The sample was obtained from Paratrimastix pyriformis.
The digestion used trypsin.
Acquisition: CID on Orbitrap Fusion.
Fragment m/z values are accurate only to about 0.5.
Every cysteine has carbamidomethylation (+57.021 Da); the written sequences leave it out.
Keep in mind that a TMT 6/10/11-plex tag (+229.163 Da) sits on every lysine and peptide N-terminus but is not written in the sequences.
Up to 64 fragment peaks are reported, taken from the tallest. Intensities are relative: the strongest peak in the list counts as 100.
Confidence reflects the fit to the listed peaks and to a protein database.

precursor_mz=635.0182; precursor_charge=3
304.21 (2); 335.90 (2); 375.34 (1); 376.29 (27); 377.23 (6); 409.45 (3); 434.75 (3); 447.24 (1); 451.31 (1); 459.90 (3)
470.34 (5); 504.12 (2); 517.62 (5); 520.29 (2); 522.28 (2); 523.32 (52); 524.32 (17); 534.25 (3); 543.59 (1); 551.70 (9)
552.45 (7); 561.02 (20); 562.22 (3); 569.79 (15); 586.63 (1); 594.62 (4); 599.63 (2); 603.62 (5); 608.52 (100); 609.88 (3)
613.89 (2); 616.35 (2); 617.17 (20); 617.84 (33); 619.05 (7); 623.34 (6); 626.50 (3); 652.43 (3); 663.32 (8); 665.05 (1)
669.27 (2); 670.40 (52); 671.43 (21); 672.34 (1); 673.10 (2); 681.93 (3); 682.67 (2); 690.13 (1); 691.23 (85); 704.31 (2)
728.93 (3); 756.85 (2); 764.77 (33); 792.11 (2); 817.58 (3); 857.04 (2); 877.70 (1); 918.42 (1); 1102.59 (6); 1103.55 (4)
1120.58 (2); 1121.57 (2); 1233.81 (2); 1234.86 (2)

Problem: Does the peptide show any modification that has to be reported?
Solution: No.

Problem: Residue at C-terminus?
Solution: K, that is, lysine.

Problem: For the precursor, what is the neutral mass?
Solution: First m/z − 1.00728, then × 3: 1902.033 Da.

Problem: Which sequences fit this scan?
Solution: SSWNLTDSLFFK
Assignment confidence: 99%
Alternatives: none

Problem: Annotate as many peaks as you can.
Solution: 335.90 (y3 2+), 376.29 (y1), 377.23 (y1 isotope), 459.90 (b6 2+), 523.32 (y2), 524.32 (y2 isotope), 551.70 (b8-H2O 2+), 561.02 (b8 2+), 608.52 (b9-H2O 2+), 617.17 (b9 2+), 652.43 (y3-H2O), 670.40 (y3), 671.43 (y3 isotope), 681.93 (b10-H2O 2+), 691.23 (b10 2+), 764.77 (b11 2+), 817.58 (b5), 1102.59 (b8-H2O), 1120.58 (b8)

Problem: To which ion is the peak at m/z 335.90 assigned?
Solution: The identity of the m/z 335.90 peak is y3 2+: the last 3 residues (FFK), charge 2+.